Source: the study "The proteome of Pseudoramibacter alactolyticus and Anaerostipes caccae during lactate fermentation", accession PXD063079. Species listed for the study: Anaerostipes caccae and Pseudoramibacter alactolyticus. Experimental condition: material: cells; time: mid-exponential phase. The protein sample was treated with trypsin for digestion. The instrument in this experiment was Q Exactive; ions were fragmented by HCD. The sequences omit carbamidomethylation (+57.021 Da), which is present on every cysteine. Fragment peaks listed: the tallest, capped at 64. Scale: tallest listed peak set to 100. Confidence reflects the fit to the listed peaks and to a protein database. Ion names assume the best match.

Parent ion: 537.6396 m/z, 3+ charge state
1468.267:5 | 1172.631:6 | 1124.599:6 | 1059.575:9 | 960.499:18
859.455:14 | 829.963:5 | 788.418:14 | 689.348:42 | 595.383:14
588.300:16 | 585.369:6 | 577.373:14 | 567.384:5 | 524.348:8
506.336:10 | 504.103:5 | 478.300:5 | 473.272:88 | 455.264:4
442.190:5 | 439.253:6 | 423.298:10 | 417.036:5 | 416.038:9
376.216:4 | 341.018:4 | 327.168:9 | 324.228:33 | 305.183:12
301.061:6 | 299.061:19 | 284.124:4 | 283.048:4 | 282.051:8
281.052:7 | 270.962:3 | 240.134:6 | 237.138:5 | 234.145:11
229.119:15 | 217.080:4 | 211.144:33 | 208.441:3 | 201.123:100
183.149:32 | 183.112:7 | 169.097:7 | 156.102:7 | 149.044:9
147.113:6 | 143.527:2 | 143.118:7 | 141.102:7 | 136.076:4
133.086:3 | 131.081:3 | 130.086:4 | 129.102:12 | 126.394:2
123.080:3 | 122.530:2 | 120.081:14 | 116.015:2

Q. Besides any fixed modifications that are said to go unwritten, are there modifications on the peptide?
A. Nope.

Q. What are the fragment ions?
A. y1 (147.113) | y2 (234.145) | y3 (305.183) | y4 (376.216) | y5 (473.272) | y5^2 (237.138) | y6 (588.300) | y7 (689.348) | y8 (788.418) | y9 (859.455) | y10 (960.499) | y11 (1059.575) | b2 (229.119) | b4 (439.253) | y1-H2O (129.102) | y1-NH3 (130.086) | y5-H2O (455.264) | a2 (201.123) | int(PA-CO) (141.102) | int(PA) (169.097) | int(IP-CO) (183.149) | int(IP) (211.144) | int(TD) (217.080) | int(PAA) (240.134) | int(DPA) (284.124) | int(IPI) (324.228) | int(PAAS) (327.168) | int(PILV) (423.298) | int(PILVT) (524.348) | int(PILVTA) (595.383)

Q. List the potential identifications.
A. DIPILVTAVTDPAASK 0.99